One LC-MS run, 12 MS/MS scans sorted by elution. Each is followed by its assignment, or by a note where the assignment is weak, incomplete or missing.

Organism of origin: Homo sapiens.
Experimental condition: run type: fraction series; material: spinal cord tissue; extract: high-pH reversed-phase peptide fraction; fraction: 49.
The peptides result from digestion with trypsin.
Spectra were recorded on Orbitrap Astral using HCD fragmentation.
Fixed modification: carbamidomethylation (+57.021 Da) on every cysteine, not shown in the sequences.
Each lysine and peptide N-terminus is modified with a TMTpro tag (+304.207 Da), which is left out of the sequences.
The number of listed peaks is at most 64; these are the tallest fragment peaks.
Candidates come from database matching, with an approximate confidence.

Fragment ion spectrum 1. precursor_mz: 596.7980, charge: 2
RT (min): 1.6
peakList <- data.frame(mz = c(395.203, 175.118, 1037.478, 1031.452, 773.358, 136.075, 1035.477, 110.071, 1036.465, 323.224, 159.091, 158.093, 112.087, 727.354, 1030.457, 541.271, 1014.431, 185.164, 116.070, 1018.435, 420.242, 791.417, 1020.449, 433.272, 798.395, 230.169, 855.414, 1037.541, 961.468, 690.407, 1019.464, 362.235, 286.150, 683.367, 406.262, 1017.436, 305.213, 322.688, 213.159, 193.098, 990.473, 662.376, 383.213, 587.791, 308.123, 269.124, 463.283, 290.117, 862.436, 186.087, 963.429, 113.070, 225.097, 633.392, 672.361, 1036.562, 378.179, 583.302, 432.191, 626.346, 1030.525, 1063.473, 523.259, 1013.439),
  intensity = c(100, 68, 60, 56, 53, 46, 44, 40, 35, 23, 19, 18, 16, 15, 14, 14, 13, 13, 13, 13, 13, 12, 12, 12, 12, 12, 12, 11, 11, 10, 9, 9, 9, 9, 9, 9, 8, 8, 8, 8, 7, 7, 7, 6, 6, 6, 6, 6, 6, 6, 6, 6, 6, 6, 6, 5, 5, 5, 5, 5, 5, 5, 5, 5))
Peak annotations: {"175.118": "y1", "395.203": "y3", "362.235": "b1", "463.283": "b2", "626.346": "b3", "683.367": "b4", "798.395": "b5", "855.414": "b6", "158.093": "y1-NH3", "378.179": "y3-NH3", "587.791": "prec-H2O++", "112.087": "Imm-R-NH3", "136.075": "Imm-Y", "305.213": "intact tag"}
Plausible peptides: {"GTYGDGYR": 0.99}
Theoretical neutral mass: 1191.5845 Da
Backbone bonds with an ion: 7 of 7
Species: Homo sapiens

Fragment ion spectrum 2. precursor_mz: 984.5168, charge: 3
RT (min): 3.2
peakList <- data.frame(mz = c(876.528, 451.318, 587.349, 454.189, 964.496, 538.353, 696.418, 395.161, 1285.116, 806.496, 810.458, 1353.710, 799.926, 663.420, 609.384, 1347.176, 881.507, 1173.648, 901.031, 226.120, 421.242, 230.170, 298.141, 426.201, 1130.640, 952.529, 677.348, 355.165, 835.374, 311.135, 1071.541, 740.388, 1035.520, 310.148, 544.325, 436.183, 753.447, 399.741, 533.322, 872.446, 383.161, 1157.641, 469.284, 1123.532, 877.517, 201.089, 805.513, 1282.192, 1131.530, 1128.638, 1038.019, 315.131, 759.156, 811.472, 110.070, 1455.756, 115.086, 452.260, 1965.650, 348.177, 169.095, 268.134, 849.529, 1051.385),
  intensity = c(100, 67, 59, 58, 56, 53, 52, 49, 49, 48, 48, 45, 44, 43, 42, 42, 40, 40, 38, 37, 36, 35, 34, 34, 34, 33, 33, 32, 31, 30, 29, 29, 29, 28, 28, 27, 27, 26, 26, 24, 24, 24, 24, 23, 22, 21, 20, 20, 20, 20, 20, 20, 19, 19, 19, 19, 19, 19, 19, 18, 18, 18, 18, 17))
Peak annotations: {"451.318": "y1", "538.353": "y2", "609.384": "y3", "696.418": "y4", "753.447": "y5", "810.458": "y6", "881.507": "y7", "952.529": "y8"}
Plausible peptides: {"RSRVAPAEPQ[+0.9840]EAPDSTAAGGSASK selected as M+2": 0.45, "RSRVAPAEPQEAPDSTAAGGSASK selected as M+3": 0.20}

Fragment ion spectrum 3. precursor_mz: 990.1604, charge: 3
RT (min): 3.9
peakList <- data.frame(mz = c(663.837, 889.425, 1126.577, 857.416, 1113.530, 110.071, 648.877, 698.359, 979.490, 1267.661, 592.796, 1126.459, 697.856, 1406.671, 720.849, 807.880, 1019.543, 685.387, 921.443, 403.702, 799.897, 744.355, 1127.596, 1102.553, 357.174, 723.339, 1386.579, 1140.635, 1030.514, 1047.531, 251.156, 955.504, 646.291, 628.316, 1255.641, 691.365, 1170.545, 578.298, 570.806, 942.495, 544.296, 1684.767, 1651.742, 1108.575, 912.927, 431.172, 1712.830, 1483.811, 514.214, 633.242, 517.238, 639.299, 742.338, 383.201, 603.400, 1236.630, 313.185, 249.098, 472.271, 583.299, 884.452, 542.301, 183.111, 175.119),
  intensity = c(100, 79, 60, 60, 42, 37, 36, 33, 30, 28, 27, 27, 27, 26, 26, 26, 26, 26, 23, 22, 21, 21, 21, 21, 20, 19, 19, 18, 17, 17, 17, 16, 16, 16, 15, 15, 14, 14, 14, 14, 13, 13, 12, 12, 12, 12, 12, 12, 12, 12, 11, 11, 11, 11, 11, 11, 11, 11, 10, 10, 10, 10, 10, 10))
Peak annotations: {"175.119": "y1", "542.301": "y5", "942.495": "y9", "1126.577": "y11", "1712.830": "y16", "691.365": "b3", "403.702": "b4++", "1047.531": "b7", "592.796": "b8++", "1255.641": "b9", "628.316": "b9++", "663.837": "b10++", "807.880": "b12++", "857.416": "b13++", "921.443": "b14++", "383.201": "y3-NH3", "1108.575": "y11-H2O", "1236.630": "y12-H2O", "1030.514": "b7-NH3", "912.927": "b14-NH3++", "1019.543": "a7", "357.174": "int. DGAL", "110.071": "Imm-H"}
Plausible peptides: {"RDDDGALHAACQVQPSATLDAAQPR selected as M+1": 0.99}
Theoretical neutral mass: 2966.4589 Da
Backbone bonds with an ion: 12 of 24
Species: Homo sapiens

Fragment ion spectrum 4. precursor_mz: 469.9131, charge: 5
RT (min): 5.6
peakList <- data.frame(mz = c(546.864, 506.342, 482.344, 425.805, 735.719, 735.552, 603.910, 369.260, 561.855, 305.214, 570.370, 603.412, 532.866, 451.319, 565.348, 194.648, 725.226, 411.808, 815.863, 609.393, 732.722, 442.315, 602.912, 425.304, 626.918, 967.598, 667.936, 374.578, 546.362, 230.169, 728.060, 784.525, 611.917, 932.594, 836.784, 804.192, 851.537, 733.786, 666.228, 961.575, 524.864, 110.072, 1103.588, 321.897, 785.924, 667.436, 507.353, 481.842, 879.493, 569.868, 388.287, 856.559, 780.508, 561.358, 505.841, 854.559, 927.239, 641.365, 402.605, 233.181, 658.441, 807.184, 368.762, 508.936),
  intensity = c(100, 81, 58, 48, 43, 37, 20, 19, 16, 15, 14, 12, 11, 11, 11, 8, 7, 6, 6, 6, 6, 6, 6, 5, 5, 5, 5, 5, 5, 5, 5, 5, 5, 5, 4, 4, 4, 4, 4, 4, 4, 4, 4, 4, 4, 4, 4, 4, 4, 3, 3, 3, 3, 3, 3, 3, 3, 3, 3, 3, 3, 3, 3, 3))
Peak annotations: {"451.319": "y1", "442.315": "y2++", "506.342": "y4++", "570.370": "y5++", "626.918": "y6++", "369.260": "b1++", "425.805": "b2++", "482.344": "b3++", "546.864": "b4++", "603.412": "b5++", "667.436": "b6++", "561.855": "y5-NH3++", "658.441": "b6-H2O++", "305.214": "intact tag", "603.910": "b5++ 13C", "667.936": "b6++ 13C"}
Plausible peptides: {"KLIELQAGKK selected as M+1": 0.95, "KIIELEKQK": 0.05}
Theoretical neutral mass: 2343.5360 Da
Backbone bonds with an ion: 8 of 9
Species: Homo sapiens

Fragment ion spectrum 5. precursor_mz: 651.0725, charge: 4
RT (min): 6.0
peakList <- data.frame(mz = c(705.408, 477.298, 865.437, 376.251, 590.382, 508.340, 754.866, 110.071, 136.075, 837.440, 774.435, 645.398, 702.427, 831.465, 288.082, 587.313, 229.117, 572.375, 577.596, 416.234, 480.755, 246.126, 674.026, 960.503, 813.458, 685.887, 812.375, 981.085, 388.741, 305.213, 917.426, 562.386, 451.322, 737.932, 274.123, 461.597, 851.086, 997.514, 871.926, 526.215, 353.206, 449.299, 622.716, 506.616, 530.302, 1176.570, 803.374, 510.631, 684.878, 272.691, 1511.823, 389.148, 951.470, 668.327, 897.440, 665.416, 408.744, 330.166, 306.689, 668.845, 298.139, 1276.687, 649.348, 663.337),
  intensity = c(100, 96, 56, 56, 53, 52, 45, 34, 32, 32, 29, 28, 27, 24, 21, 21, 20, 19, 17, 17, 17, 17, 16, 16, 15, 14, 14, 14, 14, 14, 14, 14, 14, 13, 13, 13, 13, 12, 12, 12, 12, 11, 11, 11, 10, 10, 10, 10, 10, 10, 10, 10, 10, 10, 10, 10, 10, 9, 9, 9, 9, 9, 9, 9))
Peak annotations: {"451.322": "y1", "508.340": "y2", "645.398": "y3", "702.427": "y4", "831.465": "y5", "416.234": "y5++", "960.503": "y6", "480.755": "y6++", "587.313": "y8++", "668.845": "y9++", "754.866": "y11++", "812.375": "y12++", "376.251": "b1", "477.298": "b2", "590.382": "b3", "705.408": "b4", "865.437": "b5", "813.458": "y5-H2O", "803.374": "y12-H2O++", "572.375": "b3-H2O", "449.299": "a2", "562.386": "a3", "837.440": "a5", "229.117": "int. LD", "246.126": "int. CL-CO", "274.123": "int. CL", "288.082": "int. N[+0.9840]GD", "330.166": "int. TLD", "389.148": "int. LDC", "110.071": "Imm-H", "136.075": "Imm-Y", "305.213": "intact tag"}
Plausible peptides: {"ATLDCLN[+0.9840]GDYNVEEGHGK": 0.90}
Theoretical neutral mass: 2600.2674 Da
Backbone bonds with an ion: 15 of 17
Species: Homo sapiens

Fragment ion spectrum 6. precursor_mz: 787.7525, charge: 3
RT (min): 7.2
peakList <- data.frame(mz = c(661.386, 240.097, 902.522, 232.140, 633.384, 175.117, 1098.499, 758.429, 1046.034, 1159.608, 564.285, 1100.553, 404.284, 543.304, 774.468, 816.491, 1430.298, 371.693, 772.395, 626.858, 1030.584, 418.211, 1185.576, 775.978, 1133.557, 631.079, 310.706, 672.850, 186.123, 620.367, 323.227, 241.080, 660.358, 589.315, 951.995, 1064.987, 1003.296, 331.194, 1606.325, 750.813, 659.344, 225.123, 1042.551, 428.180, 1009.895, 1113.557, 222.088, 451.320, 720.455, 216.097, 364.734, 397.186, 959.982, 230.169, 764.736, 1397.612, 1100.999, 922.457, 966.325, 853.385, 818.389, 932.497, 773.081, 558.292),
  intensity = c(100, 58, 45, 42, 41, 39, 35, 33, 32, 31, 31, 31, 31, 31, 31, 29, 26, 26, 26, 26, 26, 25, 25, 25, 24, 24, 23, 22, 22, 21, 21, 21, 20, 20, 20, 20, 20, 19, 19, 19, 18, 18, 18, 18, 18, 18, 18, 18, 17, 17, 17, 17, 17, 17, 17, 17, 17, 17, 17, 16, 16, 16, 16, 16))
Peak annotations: {"175.117": "y1", "232.140": "y2", "659.344": "y6", "758.429": "y7", "404.284": "b1", "661.386": "b3", "774.468": "b4", "902.522": "b5", "1030.584": "b6", "1159.608": "b7", "633.384": "a3"}
Plausible peptides: {"VQELQQQ[+0.9840]SAREVGELQGR selected as M+1": 0.50, "VQELQQQSAREVGELQ[+0.9840]GR selected as M+1": 0.35}
Species: Homo sapiens

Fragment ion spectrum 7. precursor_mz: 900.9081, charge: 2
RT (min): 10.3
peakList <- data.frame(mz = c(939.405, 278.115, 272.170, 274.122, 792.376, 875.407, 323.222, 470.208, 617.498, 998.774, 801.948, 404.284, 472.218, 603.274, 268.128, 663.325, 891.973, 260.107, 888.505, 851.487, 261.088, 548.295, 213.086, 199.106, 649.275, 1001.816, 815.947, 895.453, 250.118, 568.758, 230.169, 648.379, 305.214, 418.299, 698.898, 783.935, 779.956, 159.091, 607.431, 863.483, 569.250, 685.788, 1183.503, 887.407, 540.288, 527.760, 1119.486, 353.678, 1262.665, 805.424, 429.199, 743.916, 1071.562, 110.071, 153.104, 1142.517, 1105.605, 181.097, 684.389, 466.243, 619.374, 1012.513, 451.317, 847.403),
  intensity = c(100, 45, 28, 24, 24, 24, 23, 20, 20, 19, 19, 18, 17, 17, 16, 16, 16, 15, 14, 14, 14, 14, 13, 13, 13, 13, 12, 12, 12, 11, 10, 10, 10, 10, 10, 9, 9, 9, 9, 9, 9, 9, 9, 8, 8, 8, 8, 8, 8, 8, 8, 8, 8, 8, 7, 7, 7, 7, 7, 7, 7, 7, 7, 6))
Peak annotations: {"278.115": "y2", "548.295": "b2", "663.325": "b3", "792.376": "b4", "939.405": "b5", "260.107": "y2-H2O", "875.407": "b5-CH4SO", "1119.486": "b7-H2O", "472.218": "int. PTCL", "305.214": "intact tag"}
Plausible peptides: {"ENDEM[+15.9949]PTCLLCV": 0.80}

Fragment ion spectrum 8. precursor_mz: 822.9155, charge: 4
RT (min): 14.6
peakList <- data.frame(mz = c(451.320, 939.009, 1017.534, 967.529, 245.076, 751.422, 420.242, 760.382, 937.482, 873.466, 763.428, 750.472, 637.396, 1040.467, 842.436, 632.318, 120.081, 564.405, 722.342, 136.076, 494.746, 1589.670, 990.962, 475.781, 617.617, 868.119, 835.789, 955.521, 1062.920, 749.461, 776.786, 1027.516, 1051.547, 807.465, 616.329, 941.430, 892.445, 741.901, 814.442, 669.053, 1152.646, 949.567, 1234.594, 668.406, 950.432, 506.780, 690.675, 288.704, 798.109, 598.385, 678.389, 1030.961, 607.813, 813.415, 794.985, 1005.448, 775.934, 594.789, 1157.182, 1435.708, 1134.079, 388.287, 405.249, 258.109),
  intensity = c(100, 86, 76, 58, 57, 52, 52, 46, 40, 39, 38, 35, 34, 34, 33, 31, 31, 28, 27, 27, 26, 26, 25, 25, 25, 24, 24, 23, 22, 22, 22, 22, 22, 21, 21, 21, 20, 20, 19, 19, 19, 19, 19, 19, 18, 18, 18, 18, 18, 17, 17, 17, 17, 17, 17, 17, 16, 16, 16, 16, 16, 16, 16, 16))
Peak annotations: {"451.320": "y1", "564.405": "y2", "750.472": "y4", "949.567": "y6", "937.482": "y14++", "420.242": "b1", "632.318": "b3", "760.382": "b5", "873.466": "b6", "258.109": "int. AGE", "120.081": "Imm-F"}
Plausible peptides: {"DPDAGIDEAQVEQDAQALFQAGELK with a sodium ion in place of a proton (+21.982 Da); the site is not settled": 0.40}

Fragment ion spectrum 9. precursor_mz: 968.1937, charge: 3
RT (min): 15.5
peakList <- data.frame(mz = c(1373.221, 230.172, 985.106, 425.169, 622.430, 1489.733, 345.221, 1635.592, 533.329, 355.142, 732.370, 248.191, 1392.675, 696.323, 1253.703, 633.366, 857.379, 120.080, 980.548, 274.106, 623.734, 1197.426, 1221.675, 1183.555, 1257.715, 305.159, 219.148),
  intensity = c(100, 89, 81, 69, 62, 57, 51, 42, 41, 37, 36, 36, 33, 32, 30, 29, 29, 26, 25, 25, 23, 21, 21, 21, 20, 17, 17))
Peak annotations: {"857.379": "y6", "1392.675": "y11", "1489.733": "y12", "533.329": "b2", "980.548": "b6", "305.159": "y2-NH3", "120.080": "Imm-F"}
Plausible peptides: {"LDGNYLKPPIPLDLMMCFR selected as M+1": 0.90}
Theoretical neutral mass: 2900.5612 Da
Backbone bonds with an ion: 5 of 18
Species: Homo sapiens

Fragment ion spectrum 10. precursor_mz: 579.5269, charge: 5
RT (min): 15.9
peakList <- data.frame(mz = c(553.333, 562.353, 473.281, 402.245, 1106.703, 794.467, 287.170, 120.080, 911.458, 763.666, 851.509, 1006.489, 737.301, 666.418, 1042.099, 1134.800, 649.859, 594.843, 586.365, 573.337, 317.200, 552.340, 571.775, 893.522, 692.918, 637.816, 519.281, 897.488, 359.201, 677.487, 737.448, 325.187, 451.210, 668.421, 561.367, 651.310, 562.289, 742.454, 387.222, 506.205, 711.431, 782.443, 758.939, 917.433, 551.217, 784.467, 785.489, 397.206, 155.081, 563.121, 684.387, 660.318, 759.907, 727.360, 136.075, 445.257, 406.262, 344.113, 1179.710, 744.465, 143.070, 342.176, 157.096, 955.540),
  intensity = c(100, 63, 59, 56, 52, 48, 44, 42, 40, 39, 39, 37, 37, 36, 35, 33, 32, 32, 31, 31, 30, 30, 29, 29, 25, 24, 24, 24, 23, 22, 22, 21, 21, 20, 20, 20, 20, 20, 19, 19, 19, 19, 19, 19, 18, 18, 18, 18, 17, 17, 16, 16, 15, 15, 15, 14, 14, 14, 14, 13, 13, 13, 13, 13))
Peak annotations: {"402.245": "y4", "473.281": "y5", "586.365": "y6", "742.454": "y8", "1179.710": "y13", "406.262": "b1", "553.333": "b2", "666.418": "b3", "325.187": "int. PGVA", "120.080": "Imm-F", "136.075": "Imm-Y"}
Plausible peptides: {"TFIPGQGNNAYVFPGVALGVIAGGIR selected as M+1": 0.90}
Theoretical neutral mass: 2891.5982 Da
Backbone bonds with an ion: 8 of 25
Species: Homo sapiens

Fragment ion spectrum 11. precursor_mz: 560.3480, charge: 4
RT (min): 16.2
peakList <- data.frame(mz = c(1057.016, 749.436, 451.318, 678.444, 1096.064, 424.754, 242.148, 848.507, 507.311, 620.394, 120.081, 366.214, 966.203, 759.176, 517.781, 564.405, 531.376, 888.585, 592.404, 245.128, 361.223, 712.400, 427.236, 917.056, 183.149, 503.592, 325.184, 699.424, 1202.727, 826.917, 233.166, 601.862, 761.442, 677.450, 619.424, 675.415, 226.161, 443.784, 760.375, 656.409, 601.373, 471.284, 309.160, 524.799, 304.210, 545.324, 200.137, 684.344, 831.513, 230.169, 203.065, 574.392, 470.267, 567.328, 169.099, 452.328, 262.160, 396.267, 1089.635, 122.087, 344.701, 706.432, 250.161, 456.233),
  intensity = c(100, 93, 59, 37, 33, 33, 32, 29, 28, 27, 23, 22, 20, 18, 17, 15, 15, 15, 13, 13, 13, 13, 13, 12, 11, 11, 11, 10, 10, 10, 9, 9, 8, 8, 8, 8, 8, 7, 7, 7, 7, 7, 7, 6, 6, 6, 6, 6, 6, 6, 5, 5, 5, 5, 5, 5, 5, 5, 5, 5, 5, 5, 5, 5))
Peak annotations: {"451.318": "y1", "226.161": "y1++", "564.405": "y2", "678.444": "y3", "396.267": "y4++", "888.585": "y5", "507.311": "b2", "620.394": "b3", "749.436": "b4", "848.507": "b5", "1089.635": "b7", "1202.727": "b8", "592.404": "a3", "325.184": "int. PIN", "120.081": "Imm-F"}
Plausible peptides: {"TTLEVLQLFPINIK selected as M+1": 0.99}
Theoretical neutral mass: 2236.3692 Da
Backbone bonds with an ion: 11 of 13
Species: Homo sapiens

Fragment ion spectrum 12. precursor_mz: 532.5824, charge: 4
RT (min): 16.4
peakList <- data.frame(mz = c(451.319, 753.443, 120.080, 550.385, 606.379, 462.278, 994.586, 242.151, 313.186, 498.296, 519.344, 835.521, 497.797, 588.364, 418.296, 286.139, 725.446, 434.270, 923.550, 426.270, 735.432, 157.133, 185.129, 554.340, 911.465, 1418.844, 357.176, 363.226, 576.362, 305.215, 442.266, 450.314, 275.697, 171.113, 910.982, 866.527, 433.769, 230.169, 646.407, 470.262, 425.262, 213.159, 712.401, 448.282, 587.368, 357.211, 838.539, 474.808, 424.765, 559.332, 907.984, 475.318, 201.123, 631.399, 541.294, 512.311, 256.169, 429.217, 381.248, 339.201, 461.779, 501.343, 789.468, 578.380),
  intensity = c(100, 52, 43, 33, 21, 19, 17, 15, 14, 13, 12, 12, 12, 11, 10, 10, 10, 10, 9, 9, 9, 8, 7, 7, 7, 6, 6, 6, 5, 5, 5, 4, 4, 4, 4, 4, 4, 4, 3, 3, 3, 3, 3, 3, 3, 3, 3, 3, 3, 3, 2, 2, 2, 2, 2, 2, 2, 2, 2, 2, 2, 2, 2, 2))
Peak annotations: {"451.319": "y1", "550.385": "y2", "275.697": "y2++", "835.521": "y5", "474.808": "y6++", "418.296": "b1", "519.344": "b2", "606.379": "b3", "753.443": "b4", "866.527": "b5", "923.550": "b6", "994.586": "b7", "588.364": "b3-H2O", "735.432": "b4-H2O", "578.380": "a3", "725.446": "a4", "157.133": "int. AI-CO", "171.113": "int. IG", "185.129": "int. AI", "213.159": "int. LV", "242.151": "int. IGA", "286.139": "int. IGD", "313.186": "int. GAIA", "357.176": "int. AIGD", "120.080": "Imm-F", "305.215": "intact tag"}
Plausible peptides: {"LTSFIGAIAIGDLVK selected as M+1": 0.99}
Theoretical neutral mass: 2125.3008 Da
Backbone bonds with an ion: 11 of 14
Species: Homo sapiens